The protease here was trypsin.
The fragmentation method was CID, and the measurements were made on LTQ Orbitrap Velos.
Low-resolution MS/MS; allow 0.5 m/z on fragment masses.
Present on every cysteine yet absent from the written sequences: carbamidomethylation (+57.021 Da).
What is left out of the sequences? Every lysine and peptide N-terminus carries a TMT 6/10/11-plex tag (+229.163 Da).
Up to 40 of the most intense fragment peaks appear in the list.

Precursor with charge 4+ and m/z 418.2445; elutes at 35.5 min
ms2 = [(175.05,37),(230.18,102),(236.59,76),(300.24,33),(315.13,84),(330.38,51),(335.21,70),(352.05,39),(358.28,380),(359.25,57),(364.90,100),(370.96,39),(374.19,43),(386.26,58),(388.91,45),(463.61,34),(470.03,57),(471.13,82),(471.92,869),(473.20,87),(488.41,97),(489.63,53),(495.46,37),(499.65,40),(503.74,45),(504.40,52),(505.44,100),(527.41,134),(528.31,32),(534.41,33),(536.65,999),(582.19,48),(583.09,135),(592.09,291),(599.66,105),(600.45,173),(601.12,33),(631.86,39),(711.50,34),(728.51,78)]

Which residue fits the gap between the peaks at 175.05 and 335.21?
That is a gap of 160.16, so it matches cysteine (C) with carbamidomethylation (residue mass 160.03).

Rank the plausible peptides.
QLQEIKHCR, probability 99%

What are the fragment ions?
y1 = 175.05, y5+++ = 315.13, a1 = 330.38, y2 = 335.21, b1 = 358.28, b1 isotope = 359.25, b4++ = 364.90, y5++ = 471.92, y6-H2O++ = 527.41, y6++ = 536.65, b4 = 728.51

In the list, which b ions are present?
b1 and b4.

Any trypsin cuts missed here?
1 altogether: after K6.

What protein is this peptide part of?
Plastid light harvesting protein (PCAL00307_LOCUS8122, A0A6S8TQ14), residues 196 to 204; it is shared, with other genes numbering 1.